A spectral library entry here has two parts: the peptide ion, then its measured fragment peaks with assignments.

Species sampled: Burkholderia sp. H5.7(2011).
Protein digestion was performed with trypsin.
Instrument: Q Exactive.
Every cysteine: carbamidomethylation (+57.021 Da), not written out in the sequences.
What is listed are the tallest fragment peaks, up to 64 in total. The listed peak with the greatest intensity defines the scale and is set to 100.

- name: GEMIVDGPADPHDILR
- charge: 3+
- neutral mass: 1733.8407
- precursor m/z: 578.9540
120.081 10
127.086 4 [GP-28 internal]
129.102 28
136.076 4
141.065 11
147.113 4
155.082 7 [GP internal]
157.097 11
157.133 4
159.076 15 [a2]
169.097 9 [PA internal]
175.118 25 [y1]
185.128 13
185.165 11 [IV-28 internal]
187.071 42 [b2]
213.159 4 [IV internal]
217.136 26 [MI-28 internal]
224.139 4
226.118 4 [GPA internal]
228.133 7
245.131 4 [MI internal]
270.108 4 [DGP internal]
272.173 17
273.090 7
284.123 21 [PAD internal]
288.203 4 [y2]
303.681 4
318.111 30 [b3]
327.191 8 [y5^2]
341.143 16 [DGPA internal]
375.715 27 [y6^2]
387.199 10
401.286 11 [y3]
403.200 8 [a4]
431.195 4 [b4]
444.217 4
446.271 8
456.171 4
458.233 9
515.332 4
516.312 14 [y4]
517.267 15 [y9^2]
517.777 8
545.783 28 [y10^2]
593.342 13
603.295 17 [y11^2]
630.353 12
652.832 12 [y12^2]
653.344 11
699.895 4
722.379 4
743.436 8
750.423 100 [y6]
760.396 8
779.403 16
814.467 9
827.395 4
860.483 4
865.448 12 [y7]
929.500 9
936.476 8 [y8]
965.465 8
1000.539 9
1090.546 4
$$$$
P(correct): 0.99

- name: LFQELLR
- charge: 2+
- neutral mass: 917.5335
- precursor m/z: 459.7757
70.066 8
72.082 9
84.045 7 [Imm-E-18]
84.081 4
86.097 100 [Imm-L/I]
89.060 2
101.072 13 [Imm-Q]
102.055 2 [Imm-E]
120.081 74 [Imm-F]
129.103 8
130.087 1
133.086 2
136.076 2
147.113 3
158.093 2 [y1-17]
165.103 4
175.119 18 [y1]
201.124 3
208.667 2
226.118 1
233.165 54 [a2]
243.136 2 [EL internal]
246.182 2
258.108 3 [QE internal]
261.160 10 [b2]
271.178 3 [y2-17]
276.135 5 [FQ internal]
288.203 8 [y2]
320.692 12 [y5-18^2]
326.170 1
329.699 2 [y5^2]
354.169 3
355.163 1
371.193 3 [QEL internal]
389.219 2 [b3]
394.718 3 [y6-17^2]
401.287 14 [y3]
403.235 3 [y6^2]
405.177 2 [FQE internal]
431.261 5
442.278 2
472.280 3
512.320 2 [y4-18]
530.330 31 [y4]
544.346 1
623.353 1
640.378 7 [y5-18]
641.364 16 [y5-17]
656.400 2
658.389 83 [y5]
770.417 2
805.459 29 [y6]
834.399 1
$$$$
P(correct): 0.99

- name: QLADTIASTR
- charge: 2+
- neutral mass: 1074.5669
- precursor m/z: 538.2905
83.061 5
84.045 21 [Imm-Q-17]
84.081 4
86.097 37 [Imm-L/I]
101.071 15 [a1]
110.071 5
129.066 5
129.102 12
136.076 3
141.065 4
169.133 4
175.119 18 [y1]
187.071 5 [AD internal]
187.108 4
196.144 48
197.128 35
209.466 9
209.487 5
214.155 55 [a2]
217.083 5 [DT internal]
224.139 33 [b2-18]
225.124 12 [b2-17]
240.097 11
242.150 12 [b2]
268.163 4
270.107 4 [ADT-18 internal]
288.118 4 [ADT internal]
295.176 4 [b3-18]
296.158 4 [b3-17]
303.671 4
346.171 3 [y3-17]
355.122 6
362.322 3
363.198 22 [y3]
365.179 5
410.204 10 [b4-18]
411.186 4 [b4-17]
417.209 3 [y4-17]
434.236 73 [y4]
466.126 4
494.223 13
506.791 4
508.767 4
512.231 10 [b5-17]
520.276 5
529.284 76 [p-18^2]
534.270 5
547.321 34 [y5]
605.308 19
648.367 53 [y6]
763.390 41 [y7]
816.414 4 [y8-18]
819.403 12
834.432 100 [y8]
947.505 4
948.504 4
$$$$
P(correct): 0.99

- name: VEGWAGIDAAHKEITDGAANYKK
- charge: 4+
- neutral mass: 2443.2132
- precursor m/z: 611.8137
171.113 8 [GI internal]
171.149 8
173.129 10
175.119 9
183.113 8
187.087 19
198.087 8
201.124 100 [a2]
216.114 37 [GW-28 internal]
229.119 52 [b2]
230.125 7
244.109 57 [GW internal]
258.106 9
275.208 11 [y2]
286.140 21 [b3]
315.145 11 [GWA internal]
327.146 7
355.141 16 [EGW-18 internal]
357.177 8 [AGID internal]
372.165 8 [GWAG internal]
373.150 9 [EGW internal]
432.202 10
438.275 8 [y3]
444.223 7
483.194 7
511.791 23
552.320 8 [y4]
565.270 6
578.294 8
623.353 15 [y5]
634.335 12
634.997 9
636.314 7
655.363 15
658.342 12 [y19^3]
693.375 7
694.404 9
695.420 10
719.390 10
737.890 15 [y13^2]
738.389 17 [y13^2 isotope]
751.411 28 [y7]
754.483 7
764.413 7
765.392 7
773.409 6 [y14^2]
808.925 14 [y15^2]
809.426 17 [y15^2 isotope]
822.386 7
857.936 7 [y16-17^2]
866.437 50 [y8]
914.468 7 [y17-17^2]
922.975 11 [y17^2]
923.473 15 [y17^2 isotope]
942.979 7 [y18-17^2]
951.493 44 [y18^2]
951.993 57 [y18^2 isotope]
967.489 25 [y9]
978.508 13 [y19-17^2]
987.012 45 [y19^2]
987.512 67 [y19^2 isotope]
1080.573 11 [y10]
1209.614 13 [y11]
1337.705 10 [y12]
$$$$
P(correct): 0.99